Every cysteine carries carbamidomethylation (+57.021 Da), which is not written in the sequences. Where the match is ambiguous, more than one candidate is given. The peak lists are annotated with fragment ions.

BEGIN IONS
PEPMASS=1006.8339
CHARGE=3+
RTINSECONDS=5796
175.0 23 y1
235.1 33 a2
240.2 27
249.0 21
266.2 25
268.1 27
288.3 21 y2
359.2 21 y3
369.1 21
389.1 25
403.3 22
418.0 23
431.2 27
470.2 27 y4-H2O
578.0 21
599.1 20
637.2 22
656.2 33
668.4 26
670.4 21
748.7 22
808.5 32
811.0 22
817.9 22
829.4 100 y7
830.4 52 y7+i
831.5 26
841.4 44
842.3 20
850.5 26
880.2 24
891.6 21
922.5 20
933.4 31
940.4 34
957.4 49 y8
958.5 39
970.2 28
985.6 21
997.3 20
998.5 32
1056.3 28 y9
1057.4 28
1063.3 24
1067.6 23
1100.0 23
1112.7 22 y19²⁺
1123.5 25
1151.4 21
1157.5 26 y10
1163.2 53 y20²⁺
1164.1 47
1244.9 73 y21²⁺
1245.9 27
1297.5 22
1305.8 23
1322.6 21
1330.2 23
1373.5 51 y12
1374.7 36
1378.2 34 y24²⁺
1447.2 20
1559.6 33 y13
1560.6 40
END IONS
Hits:
* DFPGIYTTINAHQWSETVQPIMEALR as its M+1 isotope	85%
Elemental formula: C136H205N35O41S
Taxon: Homo sapiens

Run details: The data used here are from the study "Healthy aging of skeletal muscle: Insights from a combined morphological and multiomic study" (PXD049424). organism=Homo sapiens. Cryosections lysed in SDS buffer with sonication, reduced (TCEP), alkylated (IAA), S-Trap trypsin digestion; nano-LC C18 120 min gradient, DIA acquisition on Orbitrap with iRT standards; MaxQuant library-based LFQ. The sample: material: skeletal muscle biopsy; clinical group: healthy (no neuromuscular disorder); extract: whole tissue protein lysate, tryptic digest. Proteins were proteolysed with trypsin. Note that the data were acquired on Orbitrap Fusion Lumos with HCD fragmentation. MS2 resolution: low (0.5 m/z tolerance).